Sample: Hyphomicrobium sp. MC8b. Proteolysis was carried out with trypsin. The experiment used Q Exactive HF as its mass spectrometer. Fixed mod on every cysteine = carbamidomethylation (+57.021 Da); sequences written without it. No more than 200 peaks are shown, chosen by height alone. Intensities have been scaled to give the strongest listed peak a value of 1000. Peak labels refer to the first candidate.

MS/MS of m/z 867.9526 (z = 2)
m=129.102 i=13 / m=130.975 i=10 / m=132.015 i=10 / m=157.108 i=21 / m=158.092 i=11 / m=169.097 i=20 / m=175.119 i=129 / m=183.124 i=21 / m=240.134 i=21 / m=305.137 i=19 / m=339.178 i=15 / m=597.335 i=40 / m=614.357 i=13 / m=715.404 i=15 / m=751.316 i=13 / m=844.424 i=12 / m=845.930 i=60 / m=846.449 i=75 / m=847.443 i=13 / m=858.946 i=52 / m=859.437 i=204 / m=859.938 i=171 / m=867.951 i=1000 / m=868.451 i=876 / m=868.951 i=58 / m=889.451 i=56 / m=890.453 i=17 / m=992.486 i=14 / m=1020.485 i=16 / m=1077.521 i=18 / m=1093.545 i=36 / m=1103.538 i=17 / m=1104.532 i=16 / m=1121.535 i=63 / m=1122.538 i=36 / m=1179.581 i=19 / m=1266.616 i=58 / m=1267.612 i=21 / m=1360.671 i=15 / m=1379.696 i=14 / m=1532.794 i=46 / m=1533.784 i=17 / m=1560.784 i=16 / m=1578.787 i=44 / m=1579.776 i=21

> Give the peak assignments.
157.108 y1-H2O; 158.092 y1-NH3; 169.097 internal-PA; 175.119 y1; 240.134 internal-PAA; 339.178 b3-NH3; 597.335 b6; 614.357 y6; 715.404 y7; 844.424 y8-H2O; 858.946 parent-H2O^2; 859.437 parent-NH3^2; 859.938 parent-NH3^2 iso1; 867.951 parent^2; 868.451 parent^2 iso1; 868.951 parent^2 iso2; 1020.485 b9; 1093.545 a10; 1103.538 b10-H2O; 1104.532 b10-H2O iso1; 1121.535 b10; 1122.538 b10 iso1; 1266.616 y12; 1267.612 y12 iso1; 1360.671 b13; 1379.696 y13; 1560.784 b15; 1578.787 y15

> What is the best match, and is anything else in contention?
RAQIAGFEM(+15.99)TPAASLR (firm)

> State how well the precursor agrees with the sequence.
The m/z should be 867.9514 in theory, so the error is +1.4 ppm.